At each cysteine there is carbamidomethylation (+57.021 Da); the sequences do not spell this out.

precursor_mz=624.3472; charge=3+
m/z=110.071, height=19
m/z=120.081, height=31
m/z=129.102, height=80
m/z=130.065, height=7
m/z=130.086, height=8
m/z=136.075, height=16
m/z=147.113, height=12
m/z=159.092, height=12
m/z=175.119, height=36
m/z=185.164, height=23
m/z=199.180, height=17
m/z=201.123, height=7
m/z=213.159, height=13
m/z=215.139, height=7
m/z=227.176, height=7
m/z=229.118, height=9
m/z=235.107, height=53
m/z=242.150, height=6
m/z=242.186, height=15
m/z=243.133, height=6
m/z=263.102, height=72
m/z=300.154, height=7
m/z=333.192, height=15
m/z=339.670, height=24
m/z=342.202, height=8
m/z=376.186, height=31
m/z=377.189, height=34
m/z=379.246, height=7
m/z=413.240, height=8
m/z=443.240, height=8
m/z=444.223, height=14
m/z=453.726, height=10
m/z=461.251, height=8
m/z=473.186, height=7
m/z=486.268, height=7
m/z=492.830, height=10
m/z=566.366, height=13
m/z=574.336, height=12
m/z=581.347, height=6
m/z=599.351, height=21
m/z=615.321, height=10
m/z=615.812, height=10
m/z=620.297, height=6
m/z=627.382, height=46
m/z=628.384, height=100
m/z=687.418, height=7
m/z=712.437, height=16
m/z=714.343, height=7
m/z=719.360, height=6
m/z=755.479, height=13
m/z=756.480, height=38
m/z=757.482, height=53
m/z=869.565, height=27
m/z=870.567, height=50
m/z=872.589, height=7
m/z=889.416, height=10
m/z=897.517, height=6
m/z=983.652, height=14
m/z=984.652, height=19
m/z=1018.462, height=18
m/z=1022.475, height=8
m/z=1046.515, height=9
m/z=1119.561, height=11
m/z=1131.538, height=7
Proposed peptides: {"KQQTIILDDELIQWK": "very likely, 90%"}
Theoretical neutral mass: 1870.0200 Da
Precursor mass error: -0.1 ppm
Intensity explained: 22%
Backbone bonds with an ion: 9 of 14
Precursor neutral mass: 1870.020 Da
Assignments: y(1) at 147.113, y(2) at 333.192, y(3) at 461.251, y(4) at 574.336, y(5) at 687.418, y(8) at 1046.515, b(4) at 486.268, b(5) at 599.351, b(6) at 712.437, y(1)-H2O at 129.102, y(1)-NH3 at 130.086, y(3)-H2O at 443.240, y(3)-NH3 at 444.223, b(2)-H2O(2+) at 120.081, b(5)-H2O at 581.347, imm W at 159.092

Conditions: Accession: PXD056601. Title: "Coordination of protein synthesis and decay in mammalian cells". Sample species: Mus musculus. Proteins were subjected to digestion with trypsin. Spectra were recorded on Orbitrap Exploris 480 using HCD fragmentation.